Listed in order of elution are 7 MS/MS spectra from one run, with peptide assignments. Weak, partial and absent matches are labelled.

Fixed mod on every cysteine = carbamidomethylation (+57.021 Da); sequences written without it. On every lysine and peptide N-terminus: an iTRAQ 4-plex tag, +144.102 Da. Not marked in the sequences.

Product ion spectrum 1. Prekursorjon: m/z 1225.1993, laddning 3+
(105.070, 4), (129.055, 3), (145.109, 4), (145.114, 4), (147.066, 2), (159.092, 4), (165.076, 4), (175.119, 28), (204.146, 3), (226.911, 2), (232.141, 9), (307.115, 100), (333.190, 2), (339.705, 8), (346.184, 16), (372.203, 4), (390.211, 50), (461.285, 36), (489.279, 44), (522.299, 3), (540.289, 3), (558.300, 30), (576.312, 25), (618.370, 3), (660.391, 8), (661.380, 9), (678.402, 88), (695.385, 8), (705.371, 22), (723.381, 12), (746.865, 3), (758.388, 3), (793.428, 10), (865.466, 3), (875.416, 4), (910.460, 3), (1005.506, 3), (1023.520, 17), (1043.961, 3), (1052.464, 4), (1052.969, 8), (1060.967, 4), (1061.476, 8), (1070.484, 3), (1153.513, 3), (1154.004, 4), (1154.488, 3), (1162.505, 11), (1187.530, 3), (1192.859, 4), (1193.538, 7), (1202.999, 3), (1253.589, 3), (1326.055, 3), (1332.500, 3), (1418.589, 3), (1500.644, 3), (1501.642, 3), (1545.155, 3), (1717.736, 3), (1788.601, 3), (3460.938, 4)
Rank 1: STGVSFWTQDSDENEQERQS[+79.9663]DTEDGSSKR
Confidence: uncertain
Alternative assignments: STGVSFWTQDS[+79.9663]DENEQERQSDTEDGSSKR [outside chance]
Positional isomers that this scan does not fully resolve.
Taxon: Mus musculus
Peak assignments for the leading candidate: 145.109 -> tag ion | 159.092 -> imm(W) | 175.119 -> y1 | 204.146 -> a1 | 232.141 -> b1 | 333.190 -> b2 | 339.705 -> y5^2 | 372.203 -> b3-H2O | 390.211 -> b3 | 461.285 -> a4 | 489.279 -> b4 | 558.300 -> b5-H2O | 576.312 -> b5 | 660.391 -> y5-H2O | 661.380 -> y5-NH3 | 678.402 -> y5 | 695.385 -> a6 | 705.371 -> b6-H2O | 723.381 -> b6 | 793.428 -> y6 | 1005.506 -> y8-H2O | 1023.520 -> y8 | 1253.589 -> b10 | 1500.644 -> y24-H3PO4^2

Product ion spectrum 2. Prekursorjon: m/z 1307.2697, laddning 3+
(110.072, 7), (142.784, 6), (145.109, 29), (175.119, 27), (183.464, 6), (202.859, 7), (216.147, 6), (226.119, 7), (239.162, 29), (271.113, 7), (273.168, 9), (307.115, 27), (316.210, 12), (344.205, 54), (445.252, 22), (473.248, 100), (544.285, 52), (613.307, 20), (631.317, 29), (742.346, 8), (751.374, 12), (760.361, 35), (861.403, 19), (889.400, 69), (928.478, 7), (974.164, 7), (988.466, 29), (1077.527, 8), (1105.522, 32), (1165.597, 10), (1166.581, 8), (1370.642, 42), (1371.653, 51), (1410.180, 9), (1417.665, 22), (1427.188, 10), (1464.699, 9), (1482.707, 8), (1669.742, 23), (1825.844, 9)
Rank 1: AGAEASEEVPQTSLSSARPGT[+79.9663]PSDHQPQEATQFER
Confidence: uncertain
Alternative assignments: AGAEASEEVPQTS[+79.9663]LSSARPGTPSDHQPQEATQFER [outside chance]; AGAEASEEVPQTSLSS[+79.9663]ARPGTPSDHQPQEATQFER [outside chance]; AGAEASEEVPQTSLS[+79.9663]SARPGTPSDHQPQEATQFER [outside chance]
Positional isomers that this scan does not fully resolve.
Peak assignments for the leading candidate: 110.072 -> imm(H) | 145.109 -> tag ion | 175.119 -> y1 | 216.147 -> b1 | 226.119 -> y3^2 | 273.168 -> b2 | 316.210 -> a3 | 344.205 -> b3 | 445.252 -> a4 | 473.248 -> b4 | 544.285 -> b5 | 613.307 -> b6-H2O | 631.317 -> b6 | 742.346 -> b7-H2O | 751.374 -> y6 | 760.361 -> b7 | 861.403 -> a8 | 889.400 -> b8 | 988.466 -> b9 | 1105.522 -> y9 | 1370.642 -> y11 | 1371.653 -> y11 13C | 1417.665 -> y26-H3PO4^2

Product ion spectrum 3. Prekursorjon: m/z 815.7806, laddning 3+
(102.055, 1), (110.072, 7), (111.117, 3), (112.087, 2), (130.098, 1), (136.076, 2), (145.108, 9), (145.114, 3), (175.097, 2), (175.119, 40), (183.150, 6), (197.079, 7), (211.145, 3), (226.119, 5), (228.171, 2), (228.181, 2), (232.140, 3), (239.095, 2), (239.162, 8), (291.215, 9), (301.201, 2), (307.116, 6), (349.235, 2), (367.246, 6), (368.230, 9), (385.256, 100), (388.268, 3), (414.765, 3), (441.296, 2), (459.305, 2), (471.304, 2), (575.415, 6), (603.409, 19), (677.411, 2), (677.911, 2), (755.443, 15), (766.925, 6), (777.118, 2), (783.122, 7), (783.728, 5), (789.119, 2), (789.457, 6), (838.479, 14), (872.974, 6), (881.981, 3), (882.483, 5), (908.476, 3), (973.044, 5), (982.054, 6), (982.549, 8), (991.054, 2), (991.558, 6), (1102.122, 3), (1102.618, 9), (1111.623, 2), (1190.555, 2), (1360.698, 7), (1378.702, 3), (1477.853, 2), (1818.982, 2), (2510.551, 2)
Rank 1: SVKPQLAQGRSS[+79.9663]PQLDPLR
Confidence: favoured
Alternative assignments: SVKPQLAQGRS[+79.9663]SPQLDPLR [outside chance]
Positional isomers that this scan does not fully resolve.
Taxon: Mus musculus
Peak assignments for the leading candidate: 112.087 -> imm(R-NH3) | 145.108 -> tag ion | 175.119 -> y1 | 183.150 -> int. PL-CO | 211.145 -> int. PL | 226.119 -> int. PQ | 232.140 -> b1 | 367.246 -> y3-H2O | 368.230 -> y3-NH3 | 385.256 -> y3 | 414.765 -> b5^2 | 471.304 -> b6^2 | 575.415 -> a3 | 603.409 -> b3 | 677.411 -> b10^2 | 677.911 -> b10^2 13C | 755.443 -> b12-H3PO4^2 | 783.122 -> prec-H3PO4^3 | 838.479 -> y7 | 872.974 -> y16-H3PO4^2 | 908.476 -> b14-NH3^2 | 982.054 -> b16-H3PO4^2 | 982.549 -> b16-H3PO4^2 13C

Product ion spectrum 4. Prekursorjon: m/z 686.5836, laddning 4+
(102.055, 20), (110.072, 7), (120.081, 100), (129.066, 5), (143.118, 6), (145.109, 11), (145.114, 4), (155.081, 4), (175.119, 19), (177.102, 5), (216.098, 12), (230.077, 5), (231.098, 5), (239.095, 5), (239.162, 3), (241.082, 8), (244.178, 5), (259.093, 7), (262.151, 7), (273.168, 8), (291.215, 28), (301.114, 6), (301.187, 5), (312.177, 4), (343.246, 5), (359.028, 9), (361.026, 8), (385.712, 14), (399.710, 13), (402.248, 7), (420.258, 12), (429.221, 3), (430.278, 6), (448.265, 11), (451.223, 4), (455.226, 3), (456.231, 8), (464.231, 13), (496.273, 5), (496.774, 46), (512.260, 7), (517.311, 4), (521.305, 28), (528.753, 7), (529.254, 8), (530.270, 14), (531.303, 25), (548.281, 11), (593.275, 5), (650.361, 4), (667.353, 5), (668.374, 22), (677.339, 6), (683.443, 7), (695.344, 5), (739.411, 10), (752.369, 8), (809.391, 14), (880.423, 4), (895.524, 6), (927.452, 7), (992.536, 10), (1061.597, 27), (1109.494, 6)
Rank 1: QSSTFGGADGGFSAGIPS[+79.9663]PDKVHR
Confidence: secure
Modifications: phosphorylation on S18
Formula: C110[13C]6H180N33[15N]2O40P
Theoretical neutral mass: 2742.3006 Da
Taxon: Mus musculus
Peak assignments: 110.072 -> imm(H) | 120.081 -> imm(F) | 129.066 -> int. GA | 145.109 -> tag ion | 175.119 -> y1 | 216.098 -> int. SAG | 230.077 -> int. DGG | 273.168 -> b1 | 301.114 -> int. GGAD | 312.177 -> y2 | 429.221 -> b3-H2O | 448.265 -> y6^2 | 530.270 -> b4-H2O | 531.303 -> y8-H3PO4^2 | 548.281 -> b4 | 667.353 -> a5 | 677.339 -> b5-H2O | 683.443 -> y4 | 695.344 -> b5 | 752.369 -> b6 | 809.391 -> b7 | 880.423 -> b8 | 895.524 -> y6 | 1061.597 -> y8-H3PO4 | 1109.494 -> b11

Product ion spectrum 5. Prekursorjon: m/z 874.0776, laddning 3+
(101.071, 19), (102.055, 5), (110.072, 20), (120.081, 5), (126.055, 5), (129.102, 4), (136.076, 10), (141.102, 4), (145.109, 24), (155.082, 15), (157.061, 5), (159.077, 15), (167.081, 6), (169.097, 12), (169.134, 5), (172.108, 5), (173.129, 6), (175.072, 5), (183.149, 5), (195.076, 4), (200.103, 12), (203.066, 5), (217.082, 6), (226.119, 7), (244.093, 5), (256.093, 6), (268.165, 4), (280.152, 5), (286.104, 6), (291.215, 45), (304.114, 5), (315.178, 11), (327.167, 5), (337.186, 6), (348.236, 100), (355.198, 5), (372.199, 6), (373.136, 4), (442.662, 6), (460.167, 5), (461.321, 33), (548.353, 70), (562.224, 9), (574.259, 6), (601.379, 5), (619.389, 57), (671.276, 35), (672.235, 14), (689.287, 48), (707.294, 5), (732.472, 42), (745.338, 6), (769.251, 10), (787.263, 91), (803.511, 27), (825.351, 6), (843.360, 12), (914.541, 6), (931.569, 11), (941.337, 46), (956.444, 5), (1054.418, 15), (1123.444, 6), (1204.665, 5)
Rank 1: TS[+79.9663]GSDDPGLSSSTDSAQALASLGK
Confidence: favoured
Alternative assignments: T[+79.9663]SGSDDPGLSSSTDSAQALASLGK [outside chance]; TSGS[+79.9663]DDPGLSSSTDSAQALASLGK [outside chance]
Positional isomers that this scan does not fully resolve.
Taxon: Mus musculus
Peak assignments for the leading candidate: 101.071 -> imm(Q) | 145.109 -> tag ion | 155.082 -> int. PG | 157.061 -> int. SS-H2O | 159.077 -> int. SA | 172.108 -> int. AQ-CO | 175.072 -> int. SS | 200.103 -> int. AQ | 203.066 -> int. SD | 217.082 -> int. TD | 268.165 -> int. PGL | 286.104 -> int. STD-H2O | 291.215 -> y1 | 304.114 -> int. STD | 315.178 -> b2-H3PO4 | 348.236 -> y2 | 355.198 -> int. PGLS | 372.199 -> b3-H3PO4 | 461.321 -> y3 | 548.353 -> y4 | 574.259 -> b5-H3PO4 | 601.379 -> y5-H2O | 619.389 -> y5 | 672.235 -> b5 | 689.287 -> b6-H3PO4 | 732.472 -> y6 | 769.251 -> b6-H2O | 787.263 -> b6 | 803.511 -> y7 | 843.360 -> b8-H3PO4 | 914.541 -> y8-NH3 | 931.569 -> y8 | 941.337 -> b8 | 956.444 -> b9-H3PO4 | 1054.418 -> b9 | 1123.444 -> b10-H2O | 1204.665 -> y11

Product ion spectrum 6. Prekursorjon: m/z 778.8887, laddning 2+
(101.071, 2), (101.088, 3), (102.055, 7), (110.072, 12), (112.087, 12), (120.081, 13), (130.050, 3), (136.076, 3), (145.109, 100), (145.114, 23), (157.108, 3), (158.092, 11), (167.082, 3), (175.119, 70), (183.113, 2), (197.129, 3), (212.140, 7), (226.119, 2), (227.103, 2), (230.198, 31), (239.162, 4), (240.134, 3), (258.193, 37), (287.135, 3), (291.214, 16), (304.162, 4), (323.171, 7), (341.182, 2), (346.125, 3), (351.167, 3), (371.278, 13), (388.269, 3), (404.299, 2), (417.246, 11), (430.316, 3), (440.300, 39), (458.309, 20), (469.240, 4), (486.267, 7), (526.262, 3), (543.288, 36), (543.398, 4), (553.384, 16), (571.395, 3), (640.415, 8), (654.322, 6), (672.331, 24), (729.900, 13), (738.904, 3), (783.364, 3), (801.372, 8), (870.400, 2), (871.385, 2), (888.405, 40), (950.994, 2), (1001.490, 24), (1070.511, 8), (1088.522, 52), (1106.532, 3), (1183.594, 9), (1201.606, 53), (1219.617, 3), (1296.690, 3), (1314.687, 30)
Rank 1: ILSLSEEGS[+79.9663]LER
Confidence: secure
Modifications: phosphorylation on S9
Formula: C60[13C]3H110N16[15N]O26P
Theoretical neutral mass: 1555.7617 Da
Taxon: Mus musculus
Peak assignments: 102.055 -> imm(E) | 112.087 -> imm(R-NH3) | 145.109 -> tag ion | 157.108 -> y1-H2O | 158.092 -> y1-NH3 | 175.119 -> y1 | 230.198 -> a1 | 258.193 -> b1 | 287.135 -> y2-NH3 | 304.162 -> y2 | 346.125 -> int. SEE | 371.278 -> b2 | 417.246 -> y3 | 430.316 -> a3 | 440.300 -> b3-H2O | 458.309 -> b3 | 486.267 -> y4-H3PO4 | 543.288 -> y5-H3PO4 | 543.398 -> a4 | 553.384 -> b4-H2O | 571.395 -> b4 | 640.415 -> b5-H2O | 672.331 -> y6-H3PO4 | 729.900 -> prec-H3PO4^2 | 801.372 -> y7-H3PO4 | 888.405 -> y8-H3PO4 | 1001.490 -> y9-H3PO4 | 1088.522 -> y10-H3PO4 | 1201.606 -> y11-H3PO4

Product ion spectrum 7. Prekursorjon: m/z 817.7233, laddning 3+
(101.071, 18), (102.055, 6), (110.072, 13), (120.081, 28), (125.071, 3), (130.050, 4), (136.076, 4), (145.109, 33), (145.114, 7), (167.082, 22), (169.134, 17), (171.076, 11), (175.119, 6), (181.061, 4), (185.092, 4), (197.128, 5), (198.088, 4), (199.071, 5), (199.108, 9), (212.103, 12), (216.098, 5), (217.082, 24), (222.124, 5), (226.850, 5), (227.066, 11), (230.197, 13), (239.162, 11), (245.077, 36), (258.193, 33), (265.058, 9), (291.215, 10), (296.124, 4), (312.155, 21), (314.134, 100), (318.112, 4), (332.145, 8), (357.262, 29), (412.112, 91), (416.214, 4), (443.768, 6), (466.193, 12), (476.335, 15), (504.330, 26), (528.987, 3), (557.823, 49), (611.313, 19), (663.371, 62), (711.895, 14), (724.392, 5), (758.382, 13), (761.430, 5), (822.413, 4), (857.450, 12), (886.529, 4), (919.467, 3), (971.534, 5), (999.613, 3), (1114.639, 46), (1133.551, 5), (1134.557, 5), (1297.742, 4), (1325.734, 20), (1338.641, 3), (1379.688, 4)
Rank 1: LVFPERIDPNPVDSQSTPS[+79.9663]E
Confidence: probable
Alternative assignments: LVFPERIDPNPVDSQST[+79.9663]PSE [outside chance]
Positional isomers that this scan does not fully resolve.
Modifications: phosphorylation on S19
Formula: C101[13C]3H164N26[15N]O39P
Theoretical neutral mass: 2450.1488 Da
Taxon: Mus musculus
Peak assignments for the leading candidate: 101.071 -> imm(Q) | 102.055 -> imm(E) | 120.081 -> imm(F) | 130.050 -> y1-H2O | 145.109 -> tag ion | 169.134 -> int. PV-CO | 197.128 -> int. PV | 198.088 -> int. SQ-H2O | 199.108 -> int. TP | 212.103 -> int. PN | 216.098 -> int. SQ | 217.082 -> y2-H3PO4 | 230.197 -> a1 | 258.193 -> b1 | 265.058 -> int. PS[+79.9663] | 312.155 -> int. PVD | 314.134 -> y3-H3PO4 | 357.262 -> b2 | 412.112 -> y3 | 443.768 -> b6^2 | 476.335 -> a3 | 504.330 -> b3 | 557.823 -> b8^2 | 611.313 -> int. PERID | 663.371 -> b10^2 | 711.895 -> b11^2 | 761.430 -> b12^2 | 886.529 -> b6 | 999.613 -> b7 | 1114.639 -> b8 | 1297.742 -> a10 | 1325.734 -> b10

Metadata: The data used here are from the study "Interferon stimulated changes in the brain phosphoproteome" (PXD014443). The sample originates from Mus musculus. The study asks how type I interferon (IFN-α) changes protein phosphorylation in the brain. Primary mouse microglia and astrocytes were treated with IFN-α for 0, 5, 15 and 30 min, and cerebella of transgenic GIFN39 mice with brain-targeted IFN-α production were compared with wild-type mice. Conditions were multiplexed with isobaric labels, and peptides were split into phospho-enriched and non-phosphorylated populations with HILIC fractionation. Conditions of this sample: material: primary astrocytes; extract: singly phosphorylated peptides; fraction: 2. For digestion, trypsin was used. Which instrument? Q Exactive.